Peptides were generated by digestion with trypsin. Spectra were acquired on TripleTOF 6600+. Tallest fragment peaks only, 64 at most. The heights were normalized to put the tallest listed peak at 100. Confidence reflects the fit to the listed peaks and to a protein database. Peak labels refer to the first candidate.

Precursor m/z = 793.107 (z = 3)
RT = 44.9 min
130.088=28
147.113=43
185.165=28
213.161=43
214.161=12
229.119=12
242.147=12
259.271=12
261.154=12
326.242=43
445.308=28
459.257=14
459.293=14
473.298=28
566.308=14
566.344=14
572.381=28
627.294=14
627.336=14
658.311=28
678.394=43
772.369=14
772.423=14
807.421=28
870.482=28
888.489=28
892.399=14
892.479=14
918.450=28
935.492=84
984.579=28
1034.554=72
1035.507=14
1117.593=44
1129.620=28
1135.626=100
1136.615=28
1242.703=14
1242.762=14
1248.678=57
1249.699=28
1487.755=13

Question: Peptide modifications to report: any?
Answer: The answer is no.

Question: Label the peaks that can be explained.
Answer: y1-NH3 = 130.088 | y1 = 147.113 | a2 = 185.165 | b2 = 213.161 | b3 = 326.242 | b5 = 572.381 | y6 = 678.394 | y7 = 807.421 | b9-H2O = 870.482 | b9 = 888.489 | y8-NH3 = 918.450 | y8 = 935.492 | y9 = 1034.554 | y10-H2O = 1117.593 | b11 = 1129.620 | b12 = 1242.703 | y11 = 1248.678

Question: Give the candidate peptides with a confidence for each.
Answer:
1. VILFVGDGSLQLTVQEISTMVK	99%

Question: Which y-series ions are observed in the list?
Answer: y1, y6, y7, y8, y9 and y11.